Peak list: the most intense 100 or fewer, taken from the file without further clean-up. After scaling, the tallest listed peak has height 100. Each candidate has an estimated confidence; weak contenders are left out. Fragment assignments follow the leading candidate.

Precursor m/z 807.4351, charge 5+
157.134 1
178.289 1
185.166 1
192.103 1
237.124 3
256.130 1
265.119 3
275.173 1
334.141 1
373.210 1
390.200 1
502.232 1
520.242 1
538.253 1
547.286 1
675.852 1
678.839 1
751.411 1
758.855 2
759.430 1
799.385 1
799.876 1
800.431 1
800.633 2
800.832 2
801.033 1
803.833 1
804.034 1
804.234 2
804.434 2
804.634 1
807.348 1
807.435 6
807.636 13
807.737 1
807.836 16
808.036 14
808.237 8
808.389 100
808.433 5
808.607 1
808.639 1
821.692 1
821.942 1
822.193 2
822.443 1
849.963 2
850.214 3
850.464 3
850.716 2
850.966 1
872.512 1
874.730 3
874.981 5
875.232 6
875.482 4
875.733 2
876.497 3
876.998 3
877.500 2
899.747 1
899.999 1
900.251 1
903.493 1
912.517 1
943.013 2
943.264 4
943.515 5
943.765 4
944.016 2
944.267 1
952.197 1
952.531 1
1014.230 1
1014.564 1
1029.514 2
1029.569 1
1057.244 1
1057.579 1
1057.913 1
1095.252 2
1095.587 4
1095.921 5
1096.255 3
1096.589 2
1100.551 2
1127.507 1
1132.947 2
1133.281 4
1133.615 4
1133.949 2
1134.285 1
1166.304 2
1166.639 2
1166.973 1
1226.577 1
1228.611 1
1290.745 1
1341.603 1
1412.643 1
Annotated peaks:
237.124 a(2)
265.119 b(2)
334.141 b(3)-H2O
373.210 int SSVV
520.242 b(5)-H2O
538.253 b(5)
759.430 y(7)
803.833 prec-H2O 5+
804.034 prec-NH3 5+
804.234 prec-NH3 5+ iso1
804.434 prec-NH3 5+ iso2
804.634 prec-NH3 5+ iso3
807.435 prec 5+
807.636 prec 5+ iso1
807.836 prec 5+ iso2
808.036 prec 5+ iso3
872.512 y(8)
876.497 y(16) 2+
876.998 y(16) 2+ iso1
877.500 y(16) 2+ iso2
1095.252 y(31) 3+
1095.587 y(31) 3+ iso1
1095.921 y(31) 3+ iso2
1096.255 y(31) 3+ iso3
1132.947 y(32) 3+
1133.281 y(32) 3+ iso1
1133.615 y(32) 3+ iso2
1133.949 y(32) 3+ iso3
1290.745 y(12)
Likeliest peptide: YTSSVVIDESVIQGIKDAASFAPLHNPAHLIGIEEALK
Conf.: 90%
Mods: none | Formula: C182H290N46O57 | Calculated monoisotopic mass: 4032.1208 Da | Error: +4.5 ppm | Intensity explained: 31% | From protein: Acetate kinase (ackA, P0A6A5) | Residues the ladder does not order: Y1-T2, S3-V5, D8-A22, P23-N26, P27-L30, G32-K38

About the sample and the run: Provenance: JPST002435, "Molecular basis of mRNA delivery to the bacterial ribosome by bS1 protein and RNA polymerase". The sample was prepared from Escherichia coli. Experimental condition: fraction: peptide SEC fraction 5. Protease used: trypsin. Recorded with HCD fragmentation (instrument: Orbitrap Fusion Lumos).